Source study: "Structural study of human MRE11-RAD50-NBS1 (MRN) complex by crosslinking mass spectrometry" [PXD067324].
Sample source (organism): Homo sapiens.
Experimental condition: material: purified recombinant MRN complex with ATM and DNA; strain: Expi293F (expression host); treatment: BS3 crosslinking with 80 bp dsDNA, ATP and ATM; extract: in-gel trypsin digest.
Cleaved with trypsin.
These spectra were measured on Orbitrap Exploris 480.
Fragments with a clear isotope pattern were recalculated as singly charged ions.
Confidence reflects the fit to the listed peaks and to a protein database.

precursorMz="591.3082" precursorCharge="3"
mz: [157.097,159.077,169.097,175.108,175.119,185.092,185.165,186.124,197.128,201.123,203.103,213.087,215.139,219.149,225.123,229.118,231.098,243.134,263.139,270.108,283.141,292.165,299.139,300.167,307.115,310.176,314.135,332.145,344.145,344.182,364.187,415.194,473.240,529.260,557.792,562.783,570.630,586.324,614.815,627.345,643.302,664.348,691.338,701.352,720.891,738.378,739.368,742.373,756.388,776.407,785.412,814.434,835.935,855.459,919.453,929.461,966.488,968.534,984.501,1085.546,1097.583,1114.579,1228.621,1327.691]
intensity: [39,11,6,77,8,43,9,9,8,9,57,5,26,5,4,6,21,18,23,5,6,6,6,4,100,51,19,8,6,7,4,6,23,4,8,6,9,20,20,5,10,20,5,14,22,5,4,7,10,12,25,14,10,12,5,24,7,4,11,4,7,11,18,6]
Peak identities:
175.108,a2
185.092,b2-H2O
201.123,internal DL-CO
203.103,b2
213.087,internal TE-H2O
215.139,internal EL-CO
225.123,internal EL-H2O
229.118,internal DL
231.098,internal TE
243.134,internal EL
292.165,y2-H2O
300.167,internal NK(cam)
310.176,y2
314.135,b3-H2O
332.145,b3
344.145,internal DLD
344.182,internal TEL
415.194,internal NK(cam)D
473.240,y3
529.260,internal K(cam)DLD
557.792,y8^2
586.324,y4
614.815,y9^2
664.348,y10^2
701.352,y5
720.891,y11^2
776.407,y12-H2O^2
785.412,y12^2
814.434,y6
835.935,y13^2
929.461,y7
1114.579,y8
1228.621,y9
1327.691,y10
Best candidate: TTELVNK(cam)DLDIYYK
Reliability: 0.90
Other possibilities: none found
Molecular formula: C80H126N18O27; Precursor error: -0.7 ppm; Matched intensity: 64%; Cleavages seen: 12 of 13; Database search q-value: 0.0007; Observed mass: 1770.903 Da